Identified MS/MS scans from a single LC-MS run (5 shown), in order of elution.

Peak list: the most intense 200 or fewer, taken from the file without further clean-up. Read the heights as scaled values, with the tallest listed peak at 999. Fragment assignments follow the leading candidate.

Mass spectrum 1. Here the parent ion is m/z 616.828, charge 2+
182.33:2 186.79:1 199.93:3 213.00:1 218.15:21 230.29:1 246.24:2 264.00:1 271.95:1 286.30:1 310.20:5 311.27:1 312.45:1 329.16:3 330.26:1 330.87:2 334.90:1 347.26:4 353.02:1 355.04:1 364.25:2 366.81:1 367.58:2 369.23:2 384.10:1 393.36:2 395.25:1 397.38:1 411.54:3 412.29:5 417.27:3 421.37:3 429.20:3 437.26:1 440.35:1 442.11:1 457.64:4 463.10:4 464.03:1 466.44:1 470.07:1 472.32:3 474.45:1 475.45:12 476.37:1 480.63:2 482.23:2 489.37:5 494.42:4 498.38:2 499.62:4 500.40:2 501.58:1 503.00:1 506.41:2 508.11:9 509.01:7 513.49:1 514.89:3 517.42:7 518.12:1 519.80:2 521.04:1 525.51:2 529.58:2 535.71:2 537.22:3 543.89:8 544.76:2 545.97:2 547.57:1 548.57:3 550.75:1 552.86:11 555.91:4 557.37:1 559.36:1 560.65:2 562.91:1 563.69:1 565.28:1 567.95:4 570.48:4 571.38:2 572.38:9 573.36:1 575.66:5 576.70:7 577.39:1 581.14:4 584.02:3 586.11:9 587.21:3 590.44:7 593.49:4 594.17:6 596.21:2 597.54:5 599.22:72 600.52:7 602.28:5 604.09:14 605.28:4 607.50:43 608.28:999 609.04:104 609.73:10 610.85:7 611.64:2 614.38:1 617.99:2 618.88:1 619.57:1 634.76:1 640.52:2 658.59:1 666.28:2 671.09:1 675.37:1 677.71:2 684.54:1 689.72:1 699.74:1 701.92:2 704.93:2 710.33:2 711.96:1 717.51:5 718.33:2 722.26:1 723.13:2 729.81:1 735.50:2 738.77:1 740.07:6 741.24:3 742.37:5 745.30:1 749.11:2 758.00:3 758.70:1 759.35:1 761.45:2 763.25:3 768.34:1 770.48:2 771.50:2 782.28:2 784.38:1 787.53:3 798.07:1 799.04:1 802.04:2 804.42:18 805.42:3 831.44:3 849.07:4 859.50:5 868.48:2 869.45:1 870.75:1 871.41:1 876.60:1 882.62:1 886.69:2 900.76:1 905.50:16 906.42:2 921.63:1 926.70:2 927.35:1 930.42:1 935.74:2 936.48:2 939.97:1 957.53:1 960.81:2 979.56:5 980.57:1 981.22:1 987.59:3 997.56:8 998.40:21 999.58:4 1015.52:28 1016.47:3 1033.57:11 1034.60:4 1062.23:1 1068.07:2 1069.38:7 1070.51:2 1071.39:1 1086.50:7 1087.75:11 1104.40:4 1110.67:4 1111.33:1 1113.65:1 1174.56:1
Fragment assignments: 218.15 = y(2); 998.40 = b(9)-NH3; 999.58 = b(9)-NH3 M+1
First choice: QAQTSIEKEAK
Confidence: 0.99
Calculated monoisotopic mass: 1231.6408 Da; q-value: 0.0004; Measured neutral mass: 1231.641 Da; Residues the ladder does not order: Q1-E9, A10-K11

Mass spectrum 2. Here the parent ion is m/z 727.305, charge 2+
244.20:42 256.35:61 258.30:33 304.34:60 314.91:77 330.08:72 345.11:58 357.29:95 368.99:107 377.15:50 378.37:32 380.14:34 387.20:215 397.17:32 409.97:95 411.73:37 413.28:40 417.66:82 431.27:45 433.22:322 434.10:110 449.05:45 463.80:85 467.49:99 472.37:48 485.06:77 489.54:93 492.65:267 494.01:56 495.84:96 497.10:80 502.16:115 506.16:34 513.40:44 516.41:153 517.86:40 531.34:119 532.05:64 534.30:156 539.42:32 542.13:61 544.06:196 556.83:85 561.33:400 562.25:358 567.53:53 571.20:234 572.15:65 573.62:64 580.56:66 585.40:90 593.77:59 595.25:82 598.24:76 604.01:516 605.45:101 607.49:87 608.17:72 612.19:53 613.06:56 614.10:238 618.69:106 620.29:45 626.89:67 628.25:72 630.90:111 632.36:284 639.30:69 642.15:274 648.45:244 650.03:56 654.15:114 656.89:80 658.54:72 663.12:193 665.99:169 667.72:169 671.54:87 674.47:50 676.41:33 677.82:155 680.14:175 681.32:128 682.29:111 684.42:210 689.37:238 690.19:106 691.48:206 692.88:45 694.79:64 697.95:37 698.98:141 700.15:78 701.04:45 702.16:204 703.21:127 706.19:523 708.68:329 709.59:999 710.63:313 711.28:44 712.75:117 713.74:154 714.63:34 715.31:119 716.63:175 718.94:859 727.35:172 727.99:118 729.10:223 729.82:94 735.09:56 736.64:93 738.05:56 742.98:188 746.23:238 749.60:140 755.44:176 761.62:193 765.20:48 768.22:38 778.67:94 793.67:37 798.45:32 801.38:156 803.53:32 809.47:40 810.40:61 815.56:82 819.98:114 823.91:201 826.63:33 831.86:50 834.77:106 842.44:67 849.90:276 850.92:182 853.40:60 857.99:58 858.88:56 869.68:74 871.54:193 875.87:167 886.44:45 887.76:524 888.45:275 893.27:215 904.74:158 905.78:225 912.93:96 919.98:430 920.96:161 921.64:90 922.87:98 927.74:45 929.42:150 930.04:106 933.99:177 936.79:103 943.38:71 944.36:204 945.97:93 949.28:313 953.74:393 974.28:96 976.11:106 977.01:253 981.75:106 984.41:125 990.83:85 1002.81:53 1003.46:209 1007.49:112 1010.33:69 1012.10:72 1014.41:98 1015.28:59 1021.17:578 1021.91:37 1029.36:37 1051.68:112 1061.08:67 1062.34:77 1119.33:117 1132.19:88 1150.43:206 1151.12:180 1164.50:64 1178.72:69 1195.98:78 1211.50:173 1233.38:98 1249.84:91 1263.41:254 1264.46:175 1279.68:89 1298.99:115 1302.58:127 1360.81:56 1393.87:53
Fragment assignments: 1021.17 = b(10); 561.33 = b(6); 433.22 = y(4); 1263.41 = b(12); 746.23 = y(7); 893.27 = y(8); 1003.46 = b(10)-H2O; 1150.43 = b(11); 1264.46 = b(12) M+1; 434.10 = y(4) M+1; 345.11 = b(4); 244.20 = b(3)
First choice: GDATTDM(ox)DVVEIDG
Confidence: 0.90
Calculated monoisotopic mass: 1452.5926 Da; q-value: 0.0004; Measured neutral mass: 1452.595 Da; Residues the ladder does not order: G1-A3, T5-D6, D8-V10, D13-G14

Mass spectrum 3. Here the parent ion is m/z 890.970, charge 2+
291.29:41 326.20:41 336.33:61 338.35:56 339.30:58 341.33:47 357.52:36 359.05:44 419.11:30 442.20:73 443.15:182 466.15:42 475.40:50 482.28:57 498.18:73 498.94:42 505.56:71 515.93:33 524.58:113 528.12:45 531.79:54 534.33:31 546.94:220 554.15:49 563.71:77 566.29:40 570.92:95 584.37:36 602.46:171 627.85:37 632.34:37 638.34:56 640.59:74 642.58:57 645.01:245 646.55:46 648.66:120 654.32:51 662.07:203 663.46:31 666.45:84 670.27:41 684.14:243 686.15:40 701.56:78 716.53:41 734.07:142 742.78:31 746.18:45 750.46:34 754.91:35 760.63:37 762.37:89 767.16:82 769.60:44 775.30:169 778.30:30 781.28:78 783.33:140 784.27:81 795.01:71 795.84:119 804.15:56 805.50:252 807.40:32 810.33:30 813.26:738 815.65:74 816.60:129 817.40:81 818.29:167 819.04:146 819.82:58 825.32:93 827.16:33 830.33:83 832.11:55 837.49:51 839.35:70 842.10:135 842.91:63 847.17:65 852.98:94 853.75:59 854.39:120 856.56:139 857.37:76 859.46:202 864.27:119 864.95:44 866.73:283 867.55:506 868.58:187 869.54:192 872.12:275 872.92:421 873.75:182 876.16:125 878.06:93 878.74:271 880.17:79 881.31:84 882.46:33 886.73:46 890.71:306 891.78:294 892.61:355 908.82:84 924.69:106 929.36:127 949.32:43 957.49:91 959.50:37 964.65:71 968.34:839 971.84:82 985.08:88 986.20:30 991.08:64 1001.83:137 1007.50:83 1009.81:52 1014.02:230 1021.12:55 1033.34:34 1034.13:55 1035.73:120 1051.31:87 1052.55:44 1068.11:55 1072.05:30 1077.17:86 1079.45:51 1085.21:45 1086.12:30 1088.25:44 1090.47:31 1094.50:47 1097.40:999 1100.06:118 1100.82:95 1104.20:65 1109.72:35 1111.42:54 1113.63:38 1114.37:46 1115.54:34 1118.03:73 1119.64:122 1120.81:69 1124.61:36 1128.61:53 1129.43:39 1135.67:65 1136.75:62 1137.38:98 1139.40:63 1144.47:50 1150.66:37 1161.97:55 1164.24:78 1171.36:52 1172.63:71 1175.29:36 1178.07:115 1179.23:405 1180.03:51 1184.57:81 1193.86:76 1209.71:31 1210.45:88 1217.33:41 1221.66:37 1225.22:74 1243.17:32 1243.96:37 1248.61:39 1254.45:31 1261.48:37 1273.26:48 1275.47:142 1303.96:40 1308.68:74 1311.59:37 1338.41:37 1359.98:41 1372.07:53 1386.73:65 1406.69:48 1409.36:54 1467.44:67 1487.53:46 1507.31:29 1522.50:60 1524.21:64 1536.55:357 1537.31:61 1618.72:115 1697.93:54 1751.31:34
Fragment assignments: 1097.40 = y(10); 968.34 = y(9); 813.26 = b(7); 684.14 = b(6); 443.15 = b(4); 1210.45 = y(11); 1079.45 = y(10)-H2O; 554.15 = b(5)-NH3
First choice: DVVEQLEAPVVETQPK
Confidence: 0.99
Calculated monoisotopic mass: 1779.9254 Da; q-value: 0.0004; Measured neutral mass: 1779.925 Da; Residues the ladder does not order: D1-E4, A8-K16

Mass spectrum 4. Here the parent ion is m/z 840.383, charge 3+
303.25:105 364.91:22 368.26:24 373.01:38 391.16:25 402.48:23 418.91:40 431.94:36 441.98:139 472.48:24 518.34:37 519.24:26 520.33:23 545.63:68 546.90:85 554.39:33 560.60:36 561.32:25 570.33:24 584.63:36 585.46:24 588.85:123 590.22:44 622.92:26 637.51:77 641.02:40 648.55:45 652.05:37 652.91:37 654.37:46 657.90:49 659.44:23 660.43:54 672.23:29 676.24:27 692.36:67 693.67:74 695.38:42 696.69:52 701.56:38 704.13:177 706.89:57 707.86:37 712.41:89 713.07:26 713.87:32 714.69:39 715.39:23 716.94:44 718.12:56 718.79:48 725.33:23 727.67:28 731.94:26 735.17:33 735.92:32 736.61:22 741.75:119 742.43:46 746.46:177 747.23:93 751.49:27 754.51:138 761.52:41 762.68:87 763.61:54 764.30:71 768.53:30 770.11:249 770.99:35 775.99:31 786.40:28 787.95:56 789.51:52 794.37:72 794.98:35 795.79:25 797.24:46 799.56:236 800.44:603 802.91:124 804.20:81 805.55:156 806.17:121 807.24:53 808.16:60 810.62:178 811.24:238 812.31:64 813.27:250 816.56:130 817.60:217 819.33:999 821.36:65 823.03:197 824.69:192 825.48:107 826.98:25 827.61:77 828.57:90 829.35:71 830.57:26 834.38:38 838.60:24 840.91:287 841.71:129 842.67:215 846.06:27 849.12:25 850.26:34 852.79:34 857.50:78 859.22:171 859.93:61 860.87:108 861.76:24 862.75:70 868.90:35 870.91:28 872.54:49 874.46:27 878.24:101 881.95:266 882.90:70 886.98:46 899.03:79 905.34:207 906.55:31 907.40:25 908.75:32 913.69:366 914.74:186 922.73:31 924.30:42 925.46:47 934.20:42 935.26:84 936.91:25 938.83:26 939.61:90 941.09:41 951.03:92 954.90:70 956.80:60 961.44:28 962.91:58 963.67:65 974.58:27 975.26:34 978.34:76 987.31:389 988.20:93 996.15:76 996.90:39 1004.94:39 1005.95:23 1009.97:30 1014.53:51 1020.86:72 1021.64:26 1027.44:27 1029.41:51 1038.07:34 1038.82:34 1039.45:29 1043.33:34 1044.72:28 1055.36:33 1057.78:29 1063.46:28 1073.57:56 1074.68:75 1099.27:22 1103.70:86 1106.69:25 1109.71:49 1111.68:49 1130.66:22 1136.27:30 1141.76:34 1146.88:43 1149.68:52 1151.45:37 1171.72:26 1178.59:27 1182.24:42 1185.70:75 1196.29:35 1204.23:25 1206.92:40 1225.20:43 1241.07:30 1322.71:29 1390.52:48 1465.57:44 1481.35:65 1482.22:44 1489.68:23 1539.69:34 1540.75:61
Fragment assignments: 987.31 = y(17)++; 913.69 = y(16)++; 770.11 = y(13)++ or b(14)++; 746.46 = y(6)-NH3; 805.55 = y(14)++; 754.51 = y(20)+++; 816.56 = y(7)-H2O; 741.75 = b(13)++; 303.25 = y(2); 712.41 = y(12)++; 692.36 = y(5)
First choice: (pyro)-QFGGC(pam)FESADQKEGM(ox)AAFLEKR
Confidence: 0.99
Calculated monoisotopic mass: 2518.1257 Da; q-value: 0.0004; Measured neutral mass: 2518.127 Da; Residues the ladder does not order: Q1-F2, G3-C5, E7-S8, A9-D10, Q11-E13, G14-A17, F18-E20, K21-R22

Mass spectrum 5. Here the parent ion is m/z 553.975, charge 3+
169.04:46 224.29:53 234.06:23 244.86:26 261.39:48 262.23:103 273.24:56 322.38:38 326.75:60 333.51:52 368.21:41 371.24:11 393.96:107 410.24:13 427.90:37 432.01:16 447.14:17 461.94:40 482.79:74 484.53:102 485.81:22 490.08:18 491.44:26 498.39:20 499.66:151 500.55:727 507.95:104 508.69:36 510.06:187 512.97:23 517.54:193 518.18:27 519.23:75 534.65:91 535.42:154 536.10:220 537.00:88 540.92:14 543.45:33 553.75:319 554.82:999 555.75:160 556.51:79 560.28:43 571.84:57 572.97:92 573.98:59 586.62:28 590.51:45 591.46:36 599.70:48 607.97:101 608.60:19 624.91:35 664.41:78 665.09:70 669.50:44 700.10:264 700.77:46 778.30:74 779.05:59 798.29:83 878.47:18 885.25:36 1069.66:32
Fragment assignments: 700.10 = y(13)++; 393.96 = y(7)++; 262.23 = b(2); 607.97 = y(11)++; 664.41 = y(12)++; 234.06 = a(2); 498.39 = y(5)-NH3
First choice: NFALADEIRDALLAK
Confidence: 0.99
Calculated monoisotopic mass: 1658.8992 Da; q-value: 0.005; Measured neutral mass: 1658.903 Da; Residues the ladder does not order: N1-F2, A5-I8, R9-K15

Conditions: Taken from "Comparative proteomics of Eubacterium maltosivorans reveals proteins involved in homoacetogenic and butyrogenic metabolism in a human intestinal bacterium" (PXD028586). The biological source of the sample is Eubacterium maltosivorans. Eubacterium maltosivorans, a human intestinal acetogen, was grown on lactate plus acetate, on H2/CO2, or on glucose to find proteins involved in lactate use and in the Wood-Ljungdahl pathway. Cell proteomes from each growth condition (three biological replicates each) were compared. Cells harvested at late exponential phase; in-stage-tip preparation with DTT reduction, acrylamide alkylation, on-tip trypsin digestion on C18 membranes; nanoLC-MS/MS on an LTQ-Orbitrap XL. Experimental condition: material: cells; time: late exponential phase. The digest was prepared with trypsin. Method used for fragmentation: CID. Fragment tolerance: 0.5 m/z.